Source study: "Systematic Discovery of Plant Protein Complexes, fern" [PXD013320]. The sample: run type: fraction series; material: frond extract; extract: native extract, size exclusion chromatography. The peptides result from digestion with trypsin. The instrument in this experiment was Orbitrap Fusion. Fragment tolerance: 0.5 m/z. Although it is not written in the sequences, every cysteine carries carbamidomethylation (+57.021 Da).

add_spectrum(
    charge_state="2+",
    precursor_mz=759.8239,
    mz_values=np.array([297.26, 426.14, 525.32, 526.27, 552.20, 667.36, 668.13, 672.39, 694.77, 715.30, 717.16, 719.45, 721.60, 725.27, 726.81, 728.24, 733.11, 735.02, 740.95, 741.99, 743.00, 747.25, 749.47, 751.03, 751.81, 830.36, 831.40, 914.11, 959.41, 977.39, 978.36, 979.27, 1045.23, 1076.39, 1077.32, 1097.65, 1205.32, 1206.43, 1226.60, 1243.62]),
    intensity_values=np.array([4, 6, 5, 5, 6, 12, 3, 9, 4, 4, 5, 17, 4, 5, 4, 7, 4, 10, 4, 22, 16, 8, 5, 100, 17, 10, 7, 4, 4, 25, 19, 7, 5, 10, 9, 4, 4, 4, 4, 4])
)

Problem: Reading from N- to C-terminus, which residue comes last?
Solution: Lysine [K].

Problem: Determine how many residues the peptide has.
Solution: 12 residues in total.

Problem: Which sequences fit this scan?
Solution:
1) QGQEVM[Oxidation]YDFEEK: near certain, 99%

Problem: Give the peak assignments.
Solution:
mz,ion
297.26,b3-17
426.14,b4-17
525.32,b5-17
552.20,y4
667.36,y5
672.39,b6-17
751.03,precursor-18^2
830.36,y6
831.40,y6+i
959.41,y7-18
977.39,y7
978.36,y7+i
1076.39,y8
1205.32,y9
1226.60,b10-17
1243.62,b10

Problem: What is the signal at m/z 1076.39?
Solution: m/z 1076.39 is labelled y8, which refers to the last 8 residues (VMYDFEEK), charge 1+.

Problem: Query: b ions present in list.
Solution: b10.

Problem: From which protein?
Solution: Serine hydroxymethyltransferase (KP509_28G027700, A0A8T2RCT2), residues 314 to 325.

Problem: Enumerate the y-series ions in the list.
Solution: y4, y5, y6, y7, y8 and y9.